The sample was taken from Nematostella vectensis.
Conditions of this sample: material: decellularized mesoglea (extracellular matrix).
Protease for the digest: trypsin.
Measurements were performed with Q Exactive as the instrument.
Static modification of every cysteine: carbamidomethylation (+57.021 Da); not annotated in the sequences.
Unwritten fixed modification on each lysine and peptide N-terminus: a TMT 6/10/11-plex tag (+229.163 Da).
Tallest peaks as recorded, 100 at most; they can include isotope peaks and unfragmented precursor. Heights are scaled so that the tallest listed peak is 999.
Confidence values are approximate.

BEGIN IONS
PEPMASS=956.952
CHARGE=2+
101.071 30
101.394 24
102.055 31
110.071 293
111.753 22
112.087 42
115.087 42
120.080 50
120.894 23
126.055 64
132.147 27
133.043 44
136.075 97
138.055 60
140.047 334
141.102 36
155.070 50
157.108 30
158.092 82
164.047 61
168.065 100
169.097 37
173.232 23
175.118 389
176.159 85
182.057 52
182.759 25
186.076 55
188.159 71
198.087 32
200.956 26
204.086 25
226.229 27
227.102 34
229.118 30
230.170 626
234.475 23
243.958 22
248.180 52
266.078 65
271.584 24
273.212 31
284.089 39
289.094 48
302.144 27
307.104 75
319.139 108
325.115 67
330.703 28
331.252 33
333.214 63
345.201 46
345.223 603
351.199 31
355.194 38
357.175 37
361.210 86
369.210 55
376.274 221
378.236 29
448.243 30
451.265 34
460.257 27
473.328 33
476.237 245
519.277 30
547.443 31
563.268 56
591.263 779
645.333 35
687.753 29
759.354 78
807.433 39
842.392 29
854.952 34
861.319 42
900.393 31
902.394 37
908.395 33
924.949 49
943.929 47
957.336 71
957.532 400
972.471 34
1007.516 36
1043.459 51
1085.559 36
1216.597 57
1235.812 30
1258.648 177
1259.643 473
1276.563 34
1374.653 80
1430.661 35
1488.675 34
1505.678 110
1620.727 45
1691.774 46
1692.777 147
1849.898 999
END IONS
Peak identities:
immonium E: 102.055
immonium R-NH3: 112.087
immonium Y: 136.075
y1-H2O: 157.108
y1-NH3: 158.092
y1: 175.118
cleaved tag: 230.170
a1: 333.214
y3: 345.223
internal ALDG: 357.175
b1: 361.210
a2: 448.243
b2: 476.237
a3: 563.268
b3: 591.263
b5: 759.354
y7: 807.433
b6-CH4SO: 842.392
precursor-CH4SO²⁺: 924.949
y9: 1007.516
y12-CH4SO: 1258.648
b10-CH4SO: 1276.563
Top candidate: MDDPAM[Oxidation]AEYALDGLR (prob. 99%)
Formula: C78[13C]4H130N19[15N]O28S2 | Calculated monoisotopic mass: 1911.8909 Da | Share of listed intensity explained: 38% | Bond coverage: 8 of 14 | Source protein: TOG domain-containing protein (NEMVEDRAFT_v1g168356, A7SAH1) | Position in protein: 708-722 | Organism: Nematostella vectensis | Neutral mass: 1911.889 Da | Order not shown by the fragments: P4-A5, A7-E8, Y9-D12, G13-L14